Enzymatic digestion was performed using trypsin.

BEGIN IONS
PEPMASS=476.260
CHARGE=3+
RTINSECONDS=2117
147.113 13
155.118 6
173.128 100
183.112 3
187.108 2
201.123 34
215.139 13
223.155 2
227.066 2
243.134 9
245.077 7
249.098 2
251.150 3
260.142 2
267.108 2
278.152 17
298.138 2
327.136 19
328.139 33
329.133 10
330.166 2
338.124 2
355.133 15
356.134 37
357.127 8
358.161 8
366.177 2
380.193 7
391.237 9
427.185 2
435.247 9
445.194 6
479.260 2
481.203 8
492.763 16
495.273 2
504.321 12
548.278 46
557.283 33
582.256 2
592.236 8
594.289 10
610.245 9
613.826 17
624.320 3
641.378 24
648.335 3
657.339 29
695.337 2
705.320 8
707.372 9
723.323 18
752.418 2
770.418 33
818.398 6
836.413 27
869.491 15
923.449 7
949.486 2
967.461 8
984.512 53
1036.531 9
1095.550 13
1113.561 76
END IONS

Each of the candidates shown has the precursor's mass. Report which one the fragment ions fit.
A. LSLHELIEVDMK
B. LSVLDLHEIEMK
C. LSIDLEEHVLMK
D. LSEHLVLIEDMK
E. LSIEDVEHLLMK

Candidate E. Matched fragment ions of the b and y series: 7 for A, 6 for B, 9 for C, 6 for D and 17 for E.

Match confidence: 99%
Labelled peaks: y(1)+ at 147.113 | y(2)+ at 278.152 | y(3)+ at 391.237 | y(4)+ at 504.321 | y(5)+ at 641.378 | y(6)+ at 770.418 | y(7)+ at 869.491 | y(7)++ at 435.247 | y(8)+ at 984.512 | y(8)++ at 492.763 | y(9)+ at 1113.561 | y(9)++ at 557.283 | y(10)++ at 613.826 | b(2)+ at 201.123 | b(6)+ at 657.339 | b(8)+ at 923.449 | b(9)+ at 1036.531 | y(2)-H2O+ at 260.142 | y(6)-H2O+ at 752.418 | y(9)-H2O+ at 1095.550 | y(9)-H2O++ at 548.278 | y(11)-H2O++ at 648.335 | b(2)-H2O+ at 183.112 | a(2)+ at 173.128 | int. IE-CO at 215.139 | int. HL-CO at 223.155 | int. ED-H2O at 227.066 | int. IE at 243.134 | int. ED at 245.077 | int. EH-H2O at 249.098 | int. HL at 251.150 | int. EH at 267.108 | int. SIE at 330.166 | int. IED at 358.161 | int. VEH at 366.177 | int. EHL at 380.193 | int. SIED at 445.194 | int. VEHL at 479.260 | int. DVEH at 481.203 | int. HLLM at 495.273